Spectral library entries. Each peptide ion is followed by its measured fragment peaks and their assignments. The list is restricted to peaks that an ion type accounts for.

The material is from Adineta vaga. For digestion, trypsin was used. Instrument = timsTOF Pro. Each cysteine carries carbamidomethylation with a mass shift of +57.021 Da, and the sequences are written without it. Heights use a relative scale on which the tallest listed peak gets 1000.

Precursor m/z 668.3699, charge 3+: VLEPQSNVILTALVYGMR
1247.706   158 = b12-H2O
1176.662   192 = b11-H2O
1136.649   115 = y10
1093.629   89 = b10
1023.565   608 = y9
1005.557   51 = y9-H2O
980.538   285 = b9
963.512   65 = b9-NH3
910.482   826 = y8
867.457   854 = b8
849.439   133 = b8-H2O
839.461   118 = a8
831.954   52 = y15^2+ iso1
831.452   33 = y15^2+
822.452   38 = y15-H2O^2+
809.433   569 = y7
768.387   434 = b7
738.397   952 = y6
654.345   72 = b6
639.348   228 = internal PQSNVI
625.313   1000 = y5
567.312   76 = b5
526.246   833 = y4
509.220   65 = y4-NH3
427.197   77 = internal PQSN
363.182   170 = y3
342.203   89 = b3
286.176   57 = internal LTA
How sure: 0.99

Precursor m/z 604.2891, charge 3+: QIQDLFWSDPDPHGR
1551.691   51 = y13-H2O
1213.542   52 = y10
1115.519   38 = b9-H2O
1067.467   161 = y9 iso1
1066.470   160 = y9
880.393   405 = y8
793.360   250 = y7
745.385   123 = b6
728.361   48 = b6-NH3
727.382   231 = b6-H2O
717.390   72 = a6
678.333   1000 = y6
607.270   73 = y10^2+
598.319   51 = b5
598.286   24 = prec-H2O^3+
580.311   85 = b5-H2O
570.325   29 = a5
562.265   41 = internal DLFW
525.225   68 = y9-NH3^2+
468.211   290 = b4-NH3
467.232   69 = b4-H2O
466.254   750 = y4
449.224   45 = y4-NH3
369.198   47 = y3
357.180   82 = internal IQD
352.177   118 = y3-NH3
334.154   39 = internal FW
291.144   30 = y5^2+
How sure: 0.95